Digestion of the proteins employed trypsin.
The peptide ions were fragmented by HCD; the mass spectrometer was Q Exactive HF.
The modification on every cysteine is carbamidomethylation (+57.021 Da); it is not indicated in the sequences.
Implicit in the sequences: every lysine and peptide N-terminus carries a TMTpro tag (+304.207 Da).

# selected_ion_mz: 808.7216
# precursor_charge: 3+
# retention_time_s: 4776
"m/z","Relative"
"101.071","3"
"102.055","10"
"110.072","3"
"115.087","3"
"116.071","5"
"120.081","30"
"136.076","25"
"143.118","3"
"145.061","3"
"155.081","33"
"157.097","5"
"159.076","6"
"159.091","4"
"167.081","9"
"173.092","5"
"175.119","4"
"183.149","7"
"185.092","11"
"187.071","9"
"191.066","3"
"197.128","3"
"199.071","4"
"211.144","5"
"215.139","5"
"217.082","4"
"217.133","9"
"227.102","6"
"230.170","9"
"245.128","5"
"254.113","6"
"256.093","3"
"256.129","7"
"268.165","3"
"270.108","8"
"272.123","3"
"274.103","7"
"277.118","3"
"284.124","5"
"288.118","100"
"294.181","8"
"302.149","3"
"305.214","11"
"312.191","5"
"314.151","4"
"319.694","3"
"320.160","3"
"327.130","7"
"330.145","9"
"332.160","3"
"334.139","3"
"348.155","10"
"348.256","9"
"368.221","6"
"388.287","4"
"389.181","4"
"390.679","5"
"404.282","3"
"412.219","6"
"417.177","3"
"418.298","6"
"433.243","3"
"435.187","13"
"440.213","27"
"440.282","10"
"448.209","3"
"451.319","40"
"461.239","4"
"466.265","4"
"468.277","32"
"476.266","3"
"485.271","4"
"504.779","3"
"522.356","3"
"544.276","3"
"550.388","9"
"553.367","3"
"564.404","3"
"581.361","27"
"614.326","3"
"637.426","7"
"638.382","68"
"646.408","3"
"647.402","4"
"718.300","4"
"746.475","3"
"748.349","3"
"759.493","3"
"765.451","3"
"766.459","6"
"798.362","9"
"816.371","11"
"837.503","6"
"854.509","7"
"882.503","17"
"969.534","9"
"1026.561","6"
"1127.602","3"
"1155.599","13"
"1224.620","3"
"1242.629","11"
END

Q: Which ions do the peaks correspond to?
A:
191.066 → y2
288.118 → y3
435.187 → y4
468.277 → b1
581.361 → b2
638.382 → b3
882.503 → b5
969.534 → b6
1026.561 → b7
1155.599 → b8
1242.629 → b9
270.108 → y3-H2O
417.177 → y4-H2O
1224.620 → b9-H2O
440.282 → a1
553.367 → a2
854.509 → a5
1127.602 → a8
145.061 → internal SG
155.081 → internal GP
157.097 → internal SP-CO
159.076 → internal TG
167.081 → internal SP-H2O
185.092 → internal SP
187.071 → internal GE
197.128 → internal LT-H2O
199.071 → internal ES-H2O
215.139 → internal LT
217.082 → internal ES
217.133 → internal PF-CO
245.128 → internal PF
254.113 → internal SPS-H2O
256.093 → internal SGE-H2O
268.165 → internal LGP
272.123 → internal SPS
274.103 → internal SGE
277.118 → internal EF
302.149 → internal GPF
314.151 → internal PFS-H2O
330.145 → internal PSY-H2O
332.160 → internal PFS
334.139 → internal GEF
348.155 → internal PSY
389.181 → internal GPFS
461.239 → internal PSYL
102.055 → imm E
120.081 → imm F
136.076 → imm Y
305.214 → tag ion

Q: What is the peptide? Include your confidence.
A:
* YLGPFSGESPSYLTGEFPGD, 0.99